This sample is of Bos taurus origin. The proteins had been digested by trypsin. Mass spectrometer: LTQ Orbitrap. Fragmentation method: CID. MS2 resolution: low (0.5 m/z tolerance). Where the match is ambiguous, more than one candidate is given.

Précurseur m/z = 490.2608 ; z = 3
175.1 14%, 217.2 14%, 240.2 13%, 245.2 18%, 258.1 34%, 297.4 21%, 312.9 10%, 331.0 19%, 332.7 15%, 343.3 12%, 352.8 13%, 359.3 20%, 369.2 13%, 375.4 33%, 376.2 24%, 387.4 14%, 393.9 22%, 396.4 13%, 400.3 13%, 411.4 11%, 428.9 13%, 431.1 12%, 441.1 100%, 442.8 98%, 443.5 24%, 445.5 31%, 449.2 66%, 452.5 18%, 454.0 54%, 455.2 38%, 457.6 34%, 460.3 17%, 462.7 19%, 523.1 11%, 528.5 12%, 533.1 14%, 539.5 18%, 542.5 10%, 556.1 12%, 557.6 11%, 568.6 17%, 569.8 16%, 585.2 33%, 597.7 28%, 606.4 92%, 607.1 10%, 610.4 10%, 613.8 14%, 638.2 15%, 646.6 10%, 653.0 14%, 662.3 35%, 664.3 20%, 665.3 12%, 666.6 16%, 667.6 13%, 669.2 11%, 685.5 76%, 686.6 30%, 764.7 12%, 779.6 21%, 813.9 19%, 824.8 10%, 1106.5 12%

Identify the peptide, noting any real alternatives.
  KEPDDAKPKEPSK [secure, 99%]

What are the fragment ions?
- 217.2: y2-NH3
- 240.2: b2-H2O
- 258.1: b2
- 331.0: y3
- 343.3: y6(2+)
- 441.1: b8(2+)
- 442.8: y8(2+)
- 460.3: y4
- 585.2: b5
- 606.4: y11(2+)
- 662.3: b12(2+)
- 685.5: y6
- 686.6: y6 13C

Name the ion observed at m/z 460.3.
Ion: y4. m/z: 460.3. Corresponds to the last 4 residues (EPSK), charge 1+.